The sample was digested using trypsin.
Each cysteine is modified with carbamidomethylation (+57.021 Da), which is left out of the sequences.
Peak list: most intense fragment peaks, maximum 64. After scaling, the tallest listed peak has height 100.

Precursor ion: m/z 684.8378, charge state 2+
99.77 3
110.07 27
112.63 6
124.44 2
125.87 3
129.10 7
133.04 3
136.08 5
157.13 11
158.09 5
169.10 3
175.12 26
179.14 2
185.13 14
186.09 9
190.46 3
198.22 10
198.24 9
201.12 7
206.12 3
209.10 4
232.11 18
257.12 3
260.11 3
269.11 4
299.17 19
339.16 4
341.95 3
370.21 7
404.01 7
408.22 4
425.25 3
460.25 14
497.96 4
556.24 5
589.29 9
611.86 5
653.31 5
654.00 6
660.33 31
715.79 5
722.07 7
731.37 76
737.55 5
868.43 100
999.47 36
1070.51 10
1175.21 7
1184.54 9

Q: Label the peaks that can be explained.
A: y1+ (175.12), y4+ (460.25), y5+ (589.29), y6+ (660.33), y7+ (731.37), y8+ (868.43), y9+ (999.47), y10+ (1070.51), y11+ (1184.54), b2+ (185.13), b3+ (299.17), b4+ (370.21), y1-NH3+ (158.09), a2+ (157.13), internal AN (186.09), internal HA (209.10), internal ANA (257.12), internal MH (269.11), imm(H) (110.07)

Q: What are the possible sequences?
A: LANAMHAAELGDR
Confidence: 99%
Not ruled out: none close

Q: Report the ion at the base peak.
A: m/z 868.43 is due to y8+, that is, the last 8 residues (HAAELGDR), charge 1+.

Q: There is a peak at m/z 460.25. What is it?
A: At m/z 460.25: y4+, corresponding to the last 4 residues (LGDR), charge 1+.